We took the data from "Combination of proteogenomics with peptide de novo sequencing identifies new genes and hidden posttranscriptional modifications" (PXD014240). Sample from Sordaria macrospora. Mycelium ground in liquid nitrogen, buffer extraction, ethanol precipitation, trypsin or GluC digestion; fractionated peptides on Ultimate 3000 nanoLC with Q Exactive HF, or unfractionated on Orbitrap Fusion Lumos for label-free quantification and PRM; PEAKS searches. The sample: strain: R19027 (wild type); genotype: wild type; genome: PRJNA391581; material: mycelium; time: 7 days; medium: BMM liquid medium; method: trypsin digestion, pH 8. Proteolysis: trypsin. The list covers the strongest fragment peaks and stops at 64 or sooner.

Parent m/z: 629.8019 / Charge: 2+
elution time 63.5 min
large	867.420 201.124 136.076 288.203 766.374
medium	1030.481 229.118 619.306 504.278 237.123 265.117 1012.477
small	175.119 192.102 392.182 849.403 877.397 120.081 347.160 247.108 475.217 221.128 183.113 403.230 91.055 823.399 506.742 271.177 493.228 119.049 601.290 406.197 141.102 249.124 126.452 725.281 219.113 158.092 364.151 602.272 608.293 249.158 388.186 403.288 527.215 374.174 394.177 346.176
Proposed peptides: {"DLYTFDTDLR": "confident"}
Theoretical neutral mass: 1257.5877 Da; Error: +1.2 ppm; Matched intensity: 94%; Protein match: proline--tRNA ligase (SMACR_08454, A0A8S8ZHB3); Species: Sordaria macrospora; Precursor neutral mass: 1257.589 Da
Fragment ions:
immonium F: 120.081
immonium Y: 136.076
y1-NH3+: 158.092
y1+: 175.119
a2+: 201.124
int(TF-CO): 221.128
b2+: 229.118
int(YT-CO): 237.123
int(YT-H2O): 247.108
int(TF): 249.124
int(YT): 265.117
y2-NH3+: 271.177
y2+: 288.203
int(TFD): 364.151
b3-H2O+: 374.174
b3+: 392.182
y3+: 403.230
b4-H2O+: 475.217
b4+: 493.228
y4+: 504.278
y8-H2O++: 506.742
int(YTFD): 527.215
y5-H2O+: 601.290
y5-NH3+: 602.272
y5+: 619.306
y6+: 766.374
y7-H2O+: 849.403
y7+: 867.420
y8-H2O+: 1012.477
y8+: 1030.481